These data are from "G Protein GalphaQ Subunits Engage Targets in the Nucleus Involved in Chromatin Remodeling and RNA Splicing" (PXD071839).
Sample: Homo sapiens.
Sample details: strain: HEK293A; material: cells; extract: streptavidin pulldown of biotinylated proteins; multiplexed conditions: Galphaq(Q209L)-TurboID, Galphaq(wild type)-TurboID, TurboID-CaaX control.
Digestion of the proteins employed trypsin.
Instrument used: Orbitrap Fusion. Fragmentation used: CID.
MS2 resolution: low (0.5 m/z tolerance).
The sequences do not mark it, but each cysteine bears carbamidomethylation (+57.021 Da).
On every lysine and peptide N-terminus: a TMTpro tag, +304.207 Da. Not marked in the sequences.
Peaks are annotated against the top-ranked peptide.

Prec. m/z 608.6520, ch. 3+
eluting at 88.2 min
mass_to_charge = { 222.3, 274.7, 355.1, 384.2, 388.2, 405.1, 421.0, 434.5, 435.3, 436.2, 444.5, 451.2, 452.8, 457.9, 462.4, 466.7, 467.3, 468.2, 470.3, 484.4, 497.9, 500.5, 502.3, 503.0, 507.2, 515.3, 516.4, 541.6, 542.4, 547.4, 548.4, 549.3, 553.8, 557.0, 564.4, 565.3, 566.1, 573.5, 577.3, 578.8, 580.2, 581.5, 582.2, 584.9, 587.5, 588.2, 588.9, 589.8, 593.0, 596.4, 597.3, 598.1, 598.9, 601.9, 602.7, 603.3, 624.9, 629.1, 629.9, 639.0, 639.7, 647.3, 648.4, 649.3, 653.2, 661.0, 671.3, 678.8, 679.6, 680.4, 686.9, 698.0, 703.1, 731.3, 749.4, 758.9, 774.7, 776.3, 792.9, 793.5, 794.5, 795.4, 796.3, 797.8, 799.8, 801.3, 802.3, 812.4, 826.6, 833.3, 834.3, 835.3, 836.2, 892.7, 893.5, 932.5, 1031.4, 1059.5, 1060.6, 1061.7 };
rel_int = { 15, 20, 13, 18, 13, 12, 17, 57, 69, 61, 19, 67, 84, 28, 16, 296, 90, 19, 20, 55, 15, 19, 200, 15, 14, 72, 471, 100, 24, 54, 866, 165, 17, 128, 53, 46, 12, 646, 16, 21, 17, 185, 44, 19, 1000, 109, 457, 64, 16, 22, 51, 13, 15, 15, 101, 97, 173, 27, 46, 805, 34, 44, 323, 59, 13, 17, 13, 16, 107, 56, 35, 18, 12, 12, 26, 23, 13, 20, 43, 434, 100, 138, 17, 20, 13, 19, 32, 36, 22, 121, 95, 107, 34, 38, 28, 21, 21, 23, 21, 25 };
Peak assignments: 466.7 is b5++ | 516.4 is b6++ | 548.4 is y2 | 549.3 is y2 iso1 | 573.5 is b7++ | 588.9 is y7++ | 602.7 is p-H2O+++ | 639.0 is b8++ | 648.4 is b3 | 649.3 is b3 iso1 | 679.6 is y3 | 680.4 is y3 iso1 | 793.5 is y4 | 794.5 is y4 iso1 | 795.4 is b4 | 796.3 is b4 iso1 | 892.7 is y5 | 932.5 is b5
Rank 1: MPDM(ox)HVNMPK
Confidence: 98%
Error: -2.6 ppm; Protein: Neuroblast differentiation-associated protein AHNAK (AHNAK, Q09666); Measured neutral mass: 1822.934 Da